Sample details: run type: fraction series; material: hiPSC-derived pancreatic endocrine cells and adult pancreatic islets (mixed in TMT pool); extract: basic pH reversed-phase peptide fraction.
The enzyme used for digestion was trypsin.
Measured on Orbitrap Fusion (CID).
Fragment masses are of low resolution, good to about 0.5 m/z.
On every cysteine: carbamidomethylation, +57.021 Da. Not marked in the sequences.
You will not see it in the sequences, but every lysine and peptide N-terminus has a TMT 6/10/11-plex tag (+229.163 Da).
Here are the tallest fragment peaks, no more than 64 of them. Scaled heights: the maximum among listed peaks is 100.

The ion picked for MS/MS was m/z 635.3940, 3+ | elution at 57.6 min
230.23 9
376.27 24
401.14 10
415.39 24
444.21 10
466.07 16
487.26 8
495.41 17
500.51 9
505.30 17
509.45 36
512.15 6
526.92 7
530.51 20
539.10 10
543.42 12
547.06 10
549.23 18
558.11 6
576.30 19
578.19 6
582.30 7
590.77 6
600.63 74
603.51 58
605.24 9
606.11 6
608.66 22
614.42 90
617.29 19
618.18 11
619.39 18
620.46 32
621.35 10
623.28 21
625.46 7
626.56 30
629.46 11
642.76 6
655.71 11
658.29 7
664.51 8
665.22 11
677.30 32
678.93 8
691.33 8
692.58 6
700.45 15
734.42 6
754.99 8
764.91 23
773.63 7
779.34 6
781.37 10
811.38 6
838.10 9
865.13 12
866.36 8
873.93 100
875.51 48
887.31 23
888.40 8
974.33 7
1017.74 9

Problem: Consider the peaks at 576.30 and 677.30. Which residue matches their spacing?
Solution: Subtraction gives 101.00, which matches the residue mass of threonine (T) (101.05).

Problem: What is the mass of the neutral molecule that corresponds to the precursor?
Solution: 1903.160 Da, where the mass equals 3 times (m/z − 1.00728).

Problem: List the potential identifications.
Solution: LKETSPLTAEK 99%

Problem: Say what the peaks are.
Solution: y1 (376.27), b3²⁺ (415.39), y6²⁺ (444.21), y2-H2O (487.26), b5-H2O²⁺ (500.51), y2 (505.30), b5²⁺ (509.45), y3 (576.30), b7²⁺ (614.42), prec-H2O³⁺ (629.46), y4 (677.30), b2 or b9²⁺ (700.45), b10²⁺ (764.91), y10²⁺ (781.37)

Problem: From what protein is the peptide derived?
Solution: G1/S-specific cyclin-D2 (CCND2, P30279), residues 112 to 122.

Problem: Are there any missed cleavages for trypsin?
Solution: Cleavage was missed after K2, for a total of 1.